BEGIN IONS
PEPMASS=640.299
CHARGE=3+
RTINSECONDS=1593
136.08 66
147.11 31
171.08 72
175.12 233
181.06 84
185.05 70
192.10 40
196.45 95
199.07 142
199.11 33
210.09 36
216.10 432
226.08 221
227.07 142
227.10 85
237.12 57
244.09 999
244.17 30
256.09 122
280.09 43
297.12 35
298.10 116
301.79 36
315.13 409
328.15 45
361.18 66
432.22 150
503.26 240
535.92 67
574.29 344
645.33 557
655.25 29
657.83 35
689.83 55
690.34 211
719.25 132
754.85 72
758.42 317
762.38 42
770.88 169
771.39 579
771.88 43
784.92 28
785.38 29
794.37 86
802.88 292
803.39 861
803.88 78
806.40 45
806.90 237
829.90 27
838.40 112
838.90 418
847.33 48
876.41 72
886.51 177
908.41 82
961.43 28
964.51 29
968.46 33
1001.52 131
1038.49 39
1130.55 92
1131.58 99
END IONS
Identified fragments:
ion	m/z
y1+ +R	175.12
y3+ +AD	361.18
y4+ +A	432.22
y5+ +A	503.26
y6+ +A	574.29
y7+ +A	645.33
y8+ +I	758.42
y9+ +K	886.51
y10+ +D	1001.52
y13++ +TM(+15.99)E	689.83
y15++ +PE	802.88
y16++ +A	838.40
b2+ +NE	244.09
b3+ +A	315.13
y13-CH4SO++	657.83
y15-CH4SO++	770.88
y15-NH3++	794.37
y16-CH4SO++	806.40
y16-NH3++	829.90
b2-H2O+	226.08
b2-NH3+	227.07
b3-H2O+	297.12
b3-NH3+	298.10
a2+	216.10
PE-CO internal	199.11
PE internal	227.10
PET internal	328.15
PETM(+15.99)ED internal	719.25
Peptide call: NEAPETM(+15.99)EDKIAAAAADR
Assignment confidence: high, 99%
Other possibilities: none
Mods: oxidation on M7
Formula: C77H127N23O32S
Share of listed intensity explained: 58%
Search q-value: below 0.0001
Protein: Uncharacterized protein (SMACR_02856, A0A8S8ZPR3)
Position in protein: 589-606
Species: Sordaria macrospora
Precursor neutral mass: 1917.875 Da

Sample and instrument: Source species: Sordaria macrospora. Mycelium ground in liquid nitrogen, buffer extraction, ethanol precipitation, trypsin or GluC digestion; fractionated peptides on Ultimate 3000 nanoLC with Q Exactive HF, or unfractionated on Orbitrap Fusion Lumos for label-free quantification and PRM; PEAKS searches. Experimental condition: strain: R19027 (wild type); genotype: wild type; genome: PRJNA391581; material: mycelium; time: 7 days; medium: BMM liquid medium; method: trypsin digestion, pH 8. The peptides come from proteins digested with trypsin.